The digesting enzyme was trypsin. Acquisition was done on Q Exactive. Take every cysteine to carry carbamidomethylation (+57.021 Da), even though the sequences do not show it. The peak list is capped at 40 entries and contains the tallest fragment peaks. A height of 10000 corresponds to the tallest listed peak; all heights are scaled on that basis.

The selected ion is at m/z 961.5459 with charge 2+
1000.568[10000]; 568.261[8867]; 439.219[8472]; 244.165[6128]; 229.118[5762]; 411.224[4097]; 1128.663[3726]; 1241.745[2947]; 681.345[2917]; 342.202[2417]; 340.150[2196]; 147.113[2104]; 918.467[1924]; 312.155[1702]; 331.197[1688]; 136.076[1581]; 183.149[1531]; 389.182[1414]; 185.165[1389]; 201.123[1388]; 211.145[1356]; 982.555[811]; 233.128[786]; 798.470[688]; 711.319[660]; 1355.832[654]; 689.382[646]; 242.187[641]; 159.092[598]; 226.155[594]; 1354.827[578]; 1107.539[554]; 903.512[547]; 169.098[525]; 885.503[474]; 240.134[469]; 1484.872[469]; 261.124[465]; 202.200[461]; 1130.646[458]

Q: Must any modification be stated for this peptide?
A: Yes, record cyclisation to pyroglutamate on the N-terminus.

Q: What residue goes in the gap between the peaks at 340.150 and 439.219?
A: That is a gap of 99.069, so it matches valine (V) (residue mass 99.068).

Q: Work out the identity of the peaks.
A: 147.11 [y1], 244.17 [y2], 331.20 [y3], 689.38 [y7], 903.51 [y9], 1000.57 [y10], 1128.66 [y11], 1241.75 [y12], 1354.83 [y13], 340.15 [b3], 439.22 [b4], 568.26 [b5], 681.35 [b6], 226.16 [y2-18], 885.50 [y9-18], 982.56 [y10-18], 312.16 [a3], 411.22 [a4], 201.12 [int(IS)], 229.12 [int(DI)], 242.19 [int(IK)], 342.20 [int(IVE)], 1355.83 [y13 isotope]

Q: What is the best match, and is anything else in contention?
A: [Gln->pyro-Glu]-QDIVEIIKPTISVTASPK, 0.99